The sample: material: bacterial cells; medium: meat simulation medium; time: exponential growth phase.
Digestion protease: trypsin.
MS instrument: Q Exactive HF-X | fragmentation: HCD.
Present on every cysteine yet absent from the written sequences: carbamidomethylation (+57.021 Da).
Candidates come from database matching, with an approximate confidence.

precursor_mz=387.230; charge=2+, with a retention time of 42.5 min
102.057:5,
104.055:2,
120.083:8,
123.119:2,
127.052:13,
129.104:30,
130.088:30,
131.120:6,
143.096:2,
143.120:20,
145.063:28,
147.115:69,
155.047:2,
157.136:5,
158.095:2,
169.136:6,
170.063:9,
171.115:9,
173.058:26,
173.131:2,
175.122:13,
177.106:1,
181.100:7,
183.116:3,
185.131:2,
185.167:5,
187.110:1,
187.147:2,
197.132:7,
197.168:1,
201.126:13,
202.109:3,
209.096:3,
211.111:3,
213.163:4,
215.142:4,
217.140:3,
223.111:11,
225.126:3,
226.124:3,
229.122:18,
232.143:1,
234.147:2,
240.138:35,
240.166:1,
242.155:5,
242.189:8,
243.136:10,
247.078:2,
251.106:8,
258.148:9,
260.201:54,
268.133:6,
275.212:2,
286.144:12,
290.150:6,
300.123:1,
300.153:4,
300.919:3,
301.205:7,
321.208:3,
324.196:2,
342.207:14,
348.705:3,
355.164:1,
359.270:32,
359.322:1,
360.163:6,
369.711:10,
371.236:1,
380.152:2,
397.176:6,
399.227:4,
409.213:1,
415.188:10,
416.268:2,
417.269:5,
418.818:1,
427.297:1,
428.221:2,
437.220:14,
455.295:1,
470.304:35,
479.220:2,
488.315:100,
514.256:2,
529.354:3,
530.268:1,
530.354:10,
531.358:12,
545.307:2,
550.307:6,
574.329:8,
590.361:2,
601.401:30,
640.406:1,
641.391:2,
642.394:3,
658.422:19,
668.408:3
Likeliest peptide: DGLEVLK
Match confidence: 99%
Molecular formula: C34H60N8O12 | Intensity explained: 68% | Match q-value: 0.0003 | Neutral mass: 772.445 Da | Stretches of unproven order: none
Peaks accounted for: 488.315 is y4 | 147.115 is y1 | 260.201 is y2 | 470.304 is y4-H2O | 359.270 is y3 | 129.104 is y1-H2O | 601.401 is y5 | 130.088 is y1-NH3 | 145.063 is a2 | 173.058 is b2 | 143.120 is int(GL-CO) | 658.422 is y6 | 229.122 is int(EV) | 342.207 is int(LEV) | 201.126 is int(EV-CO) | 286.144 is b3 | 243.136 is int(LE) | 415.188 is b4 | 258.148 is a3 | 171.115 is int(GL) | 242.189 is y2-H2O | 301.205 is y5^2 | 397.176 is b4-H2O | 268.133 is b3-H2O | 102.057 is E immonium | 185.167 is int(VL-CO) | 215.142 is int(LE-CO) | 213.163 is int(VL) | 399.227 is int(GLEV) | 225.126 is int(LE-H2O) | 211.111 is int(EV-H2O) | 155.047 is b2-H2O | 514.256 is b5 | 324.196 is int(LEV-H2O) | 641.391 is y6-NH3 | 640.406 is y6-H2O | 455.295 is int(LEVL)